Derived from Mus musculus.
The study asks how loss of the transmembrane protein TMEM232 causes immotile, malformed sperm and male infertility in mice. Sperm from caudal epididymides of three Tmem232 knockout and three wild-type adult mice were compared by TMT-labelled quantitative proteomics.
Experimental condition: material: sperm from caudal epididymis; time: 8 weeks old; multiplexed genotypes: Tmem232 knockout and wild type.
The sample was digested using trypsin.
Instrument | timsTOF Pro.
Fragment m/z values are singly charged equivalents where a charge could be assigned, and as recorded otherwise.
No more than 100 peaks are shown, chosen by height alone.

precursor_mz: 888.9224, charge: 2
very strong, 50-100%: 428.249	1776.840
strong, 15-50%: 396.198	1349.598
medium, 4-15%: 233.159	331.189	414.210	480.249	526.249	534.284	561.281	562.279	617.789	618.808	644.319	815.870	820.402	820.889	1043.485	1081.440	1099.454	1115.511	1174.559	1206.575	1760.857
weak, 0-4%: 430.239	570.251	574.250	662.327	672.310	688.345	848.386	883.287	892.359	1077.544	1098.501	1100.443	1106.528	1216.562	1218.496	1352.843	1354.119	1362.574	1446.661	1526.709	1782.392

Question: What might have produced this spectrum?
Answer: {"HLYFTGEKEEDPPSK": "99%"}

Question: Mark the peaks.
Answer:
- y4, 428.249
- y6, 672.310
- y10, 1115.511
- y11, 1216.562
- y13, 1526.709
- y14(2+), 820.402
- b3, 414.210
- b4, 561.281
- b5, 662.327
- b7, 848.386
- b10(2+), 617.789
- b11, 1349.598
- b12, 1446.661
- b14(2+), 815.870
- y5-NH3, 526.249
- y10-NH3, 1098.501
- b3-H2O, 396.198
- b5-H2O, 644.319
- prec, 1776.840

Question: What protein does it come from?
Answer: Isoform 7 of Septin-4 (Septin4, P28661-7), residues 181 to 195.

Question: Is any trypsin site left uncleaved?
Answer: 1, namely after K8.

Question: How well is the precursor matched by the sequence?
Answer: The calculated m/z equals 888.9256; accordingly, the error equals -3.6 ppm.

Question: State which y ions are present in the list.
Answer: y4, y6, y10, y11, y13 and y14.